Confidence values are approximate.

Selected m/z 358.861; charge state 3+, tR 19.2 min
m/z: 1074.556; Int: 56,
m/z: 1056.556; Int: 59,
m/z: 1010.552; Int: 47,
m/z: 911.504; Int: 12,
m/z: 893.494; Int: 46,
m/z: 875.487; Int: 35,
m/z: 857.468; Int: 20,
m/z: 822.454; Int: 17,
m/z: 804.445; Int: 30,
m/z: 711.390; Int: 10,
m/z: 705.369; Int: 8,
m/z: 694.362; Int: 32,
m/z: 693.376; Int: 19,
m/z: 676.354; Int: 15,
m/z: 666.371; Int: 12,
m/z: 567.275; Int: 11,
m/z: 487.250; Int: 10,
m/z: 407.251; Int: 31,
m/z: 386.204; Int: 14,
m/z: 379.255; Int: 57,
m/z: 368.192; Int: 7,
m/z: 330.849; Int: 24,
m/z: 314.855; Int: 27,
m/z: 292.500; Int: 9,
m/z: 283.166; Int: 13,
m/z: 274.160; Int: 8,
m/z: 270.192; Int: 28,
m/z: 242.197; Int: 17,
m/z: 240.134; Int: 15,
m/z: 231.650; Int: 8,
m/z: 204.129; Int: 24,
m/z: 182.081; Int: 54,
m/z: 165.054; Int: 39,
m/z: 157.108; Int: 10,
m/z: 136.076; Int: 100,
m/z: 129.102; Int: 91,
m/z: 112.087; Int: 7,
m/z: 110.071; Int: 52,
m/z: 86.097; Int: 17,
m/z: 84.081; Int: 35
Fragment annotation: imm. Y at 136.076; a3 at 379.255; y1 at 182.081; imm. H at 110.071; b8 at 893.494; b8-18 at 875.487; imm. K-17 at 84.081; b6 at 694.362; b3 at 407.251; b7-18 at 804.445; b2 at 270.192; b3^2 at 204.129; imm. L/I at 86.097; b7 at 822.454; a2 at 242.197; b6-18 at 676.354; int. GEKA at 386.204; b5^2 at 283.166; a6 at 666.371; y5 at 567.275; b5-18^2 at 274.160; imm. R-17 at 112.087
Peptide matches:
- RIHTGEKAY | 0.60
- RLHTGEKAY | 0.40
Observed mass: 1073.561 Da

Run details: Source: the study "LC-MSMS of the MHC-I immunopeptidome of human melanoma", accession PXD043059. Species sampled: Homo sapiens. Recorded for this sample: extract: MHC class I immunoprecipitated peptides. No digest: the peptides were measured without adding a protease. Mass spectrometer used: orbitrap.